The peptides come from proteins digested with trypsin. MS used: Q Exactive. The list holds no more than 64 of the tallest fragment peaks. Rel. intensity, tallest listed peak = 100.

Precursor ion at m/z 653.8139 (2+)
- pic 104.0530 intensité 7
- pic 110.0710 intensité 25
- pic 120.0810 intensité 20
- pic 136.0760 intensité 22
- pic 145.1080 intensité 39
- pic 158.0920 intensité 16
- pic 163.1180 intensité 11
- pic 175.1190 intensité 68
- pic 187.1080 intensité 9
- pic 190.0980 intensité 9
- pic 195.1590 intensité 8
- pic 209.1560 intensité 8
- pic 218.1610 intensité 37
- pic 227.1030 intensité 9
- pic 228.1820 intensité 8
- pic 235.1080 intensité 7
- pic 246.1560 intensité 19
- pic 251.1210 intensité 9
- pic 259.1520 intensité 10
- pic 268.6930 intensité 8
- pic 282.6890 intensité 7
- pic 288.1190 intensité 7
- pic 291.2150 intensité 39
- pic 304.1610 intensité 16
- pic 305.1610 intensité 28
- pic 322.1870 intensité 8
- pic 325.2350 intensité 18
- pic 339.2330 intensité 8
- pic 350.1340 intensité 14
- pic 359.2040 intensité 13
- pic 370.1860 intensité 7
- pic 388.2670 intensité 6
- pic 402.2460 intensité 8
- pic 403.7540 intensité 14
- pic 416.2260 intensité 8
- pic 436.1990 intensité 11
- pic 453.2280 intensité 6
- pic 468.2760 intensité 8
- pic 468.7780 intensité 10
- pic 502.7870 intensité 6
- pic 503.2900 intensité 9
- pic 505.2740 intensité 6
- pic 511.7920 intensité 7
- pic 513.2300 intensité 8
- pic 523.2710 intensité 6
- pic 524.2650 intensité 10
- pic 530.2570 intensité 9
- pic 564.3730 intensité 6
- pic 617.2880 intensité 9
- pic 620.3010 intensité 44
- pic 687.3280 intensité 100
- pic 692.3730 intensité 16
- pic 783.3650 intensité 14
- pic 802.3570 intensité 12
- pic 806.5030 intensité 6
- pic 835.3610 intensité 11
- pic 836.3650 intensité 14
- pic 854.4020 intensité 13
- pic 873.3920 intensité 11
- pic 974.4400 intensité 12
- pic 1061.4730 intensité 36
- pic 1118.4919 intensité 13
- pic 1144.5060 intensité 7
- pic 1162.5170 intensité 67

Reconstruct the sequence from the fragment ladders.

At charge 2+, a precursor m/z of 653.8139 gives a neutral mass of 1305.613 Da.

y series, reading in from the C-terminus, initial value water plus a proton (19.018):
y1 175.1190: +156.1012 = R
y2 322.1870: +147.0680 = F
y3 453.2280: +131.0410 = M
y4 524.2650: +71.0370 = A
y5 687.3280: +163.0630 = Y
y6 802.3570: +115.0290 = D
y7 873.3920: +71.0350 = A
y8 974.4400: +101.0480 = T
y9 1061.4730: +87.0330 = S
From the end of the y ladder to the whole peptide (MH+): 245.15 = T with the terminal +144.10

In the b series, reading runs from the N-terminus and begins at a proton (1.007):
b1 246.1560: +245.1487 = T with the terminal +144.10
b(n) 505.2740: +259.1180 = possibly C(+57.02) + V, or M + Q
b(n) 620.3010: +115.0270 = D
b(n) 783.3650: +163.0640 = Y
b(n) 854.4020: +71.0370 = A
From the last b ion up to MH+ less water: 434.21 = a stretch of undetermined residues

Result: [+144.1021]-TSTADYAMFR, 1305.615 Da (calculated).

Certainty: very strong
Fragment assignments: 175.12 (y1); 322.19 (y2); 453.23 (y3); 524.27 (y4); 687.33 (y5); 802.36 (y6); 873.39 (y7); 974.44 (y8); 1061.47 (y9); 246.16 (b1); 505.27 (b4); 620.30 (b5); 783.37 (b6); 854.40 (b7); 158.09 (y1-NH3); 305.16 (y2-NH3); 436.20 (y3-NH3); 416.23 (b3-H2O); 218.16 (a1); 235.11 (int(YA)); 288.12 (int(TAD)); 350.13 (int(ADY)); 104.05 (imm M); 120.08 (imm F); 136.08 (imm Y); 145.11 (tag ion)